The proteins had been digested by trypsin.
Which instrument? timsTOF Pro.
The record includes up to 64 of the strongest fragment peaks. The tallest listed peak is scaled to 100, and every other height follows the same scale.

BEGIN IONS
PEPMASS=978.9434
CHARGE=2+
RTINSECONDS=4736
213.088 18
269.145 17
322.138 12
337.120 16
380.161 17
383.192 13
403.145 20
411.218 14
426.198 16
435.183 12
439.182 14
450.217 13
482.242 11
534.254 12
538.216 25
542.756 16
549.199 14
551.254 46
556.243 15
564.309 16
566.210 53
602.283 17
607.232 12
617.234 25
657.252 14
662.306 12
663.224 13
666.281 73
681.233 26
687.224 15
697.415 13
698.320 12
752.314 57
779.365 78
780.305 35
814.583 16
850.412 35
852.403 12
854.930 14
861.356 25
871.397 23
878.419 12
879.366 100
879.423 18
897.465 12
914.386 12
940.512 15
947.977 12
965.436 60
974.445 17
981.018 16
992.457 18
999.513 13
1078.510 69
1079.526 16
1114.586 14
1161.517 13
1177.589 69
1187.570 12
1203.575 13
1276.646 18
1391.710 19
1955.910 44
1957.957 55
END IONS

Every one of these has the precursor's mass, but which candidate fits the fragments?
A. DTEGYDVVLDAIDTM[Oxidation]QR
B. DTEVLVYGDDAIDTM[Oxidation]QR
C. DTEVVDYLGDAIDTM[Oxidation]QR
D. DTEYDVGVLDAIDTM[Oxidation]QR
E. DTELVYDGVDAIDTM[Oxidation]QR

Choice A (DTEGYDVVLDAIDTM[Oxidation]QR).

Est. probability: 99%
Fragment ions: 403.145 = b4; 450.217 = y3; 538.216 = a5; 551.254 = y4; 566.210 = b5; 663.224 = b6-H2O; 666.281 = y5; 681.233 = b6; 752.314 = a7; 779.365 = y6; 780.305 = b7; 850.412 = y7; 861.356 = b8-H2O; 879.366 = b8; 965.436 = y8; 974.445 = b9-H2O; 992.457 = b9; 1078.510 = y9; 1177.589 = y10; 1276.646 = y11; 1391.710 = y12